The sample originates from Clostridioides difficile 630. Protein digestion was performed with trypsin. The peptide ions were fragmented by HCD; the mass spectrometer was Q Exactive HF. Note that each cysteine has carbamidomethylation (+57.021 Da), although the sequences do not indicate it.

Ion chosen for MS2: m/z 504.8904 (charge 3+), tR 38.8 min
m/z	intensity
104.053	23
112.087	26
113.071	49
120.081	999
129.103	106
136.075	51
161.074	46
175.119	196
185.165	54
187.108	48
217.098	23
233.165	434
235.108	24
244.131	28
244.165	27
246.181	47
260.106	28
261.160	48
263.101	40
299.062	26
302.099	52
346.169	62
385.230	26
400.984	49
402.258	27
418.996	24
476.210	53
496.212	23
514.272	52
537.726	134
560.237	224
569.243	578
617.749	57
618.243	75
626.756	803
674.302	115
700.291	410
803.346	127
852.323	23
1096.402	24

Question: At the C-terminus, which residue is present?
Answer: Arginine, written R.

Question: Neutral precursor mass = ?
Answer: That works out to 1511.649 Da: (m/z − 1.00728) × 3.

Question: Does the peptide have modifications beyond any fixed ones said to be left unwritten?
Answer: None to report.

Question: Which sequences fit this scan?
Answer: {"LFDEGMECEARR": "99%"}

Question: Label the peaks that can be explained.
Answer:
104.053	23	imm(M)
112.087	26	imm(R-NH3)
113.071	49	n/a
120.081	999	imm(F)
129.103	106	n/a
136.075	51	n/a
161.074	46	n/a
175.119	196	y1
185.165	54	n/a
187.108	48	n/a
217.098	23	n/a
233.165	434	a2
235.108	24	internal FD-CO
244.131	28	n/a
244.165	27	n/a
246.181	47	n/a
260.106	28	n/a
261.160	48	b2
263.101	40	internal FD
299.062	26	n/a
302.099	52	internal DEG
346.169	62	y5^2
385.230	26	y3-NH3
400.984	49	n/a
402.258	27	y3
418.996	24	n/a
476.210	53	y7^2
496.212	23	y8-NH3^2
514.272	52	y4-NH3
537.726	134	n/a
560.237	224	y9-H2O^2
569.243	578	y9^2
617.749	57	y10-H2O^2
618.243	75	y10-NH3^2
626.756	803	y10^2
674.302	115	y5-NH3
700.291	410	y11^2
803.346	127	y6-NH3
852.323	23	n/a
1096.402	24	n/a

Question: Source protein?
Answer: Uncharacterized protein (CD630_15810, Q186D6), residues 124 to 135.

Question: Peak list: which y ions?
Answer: y1, y3, y5, y7, y9, y10 and y11.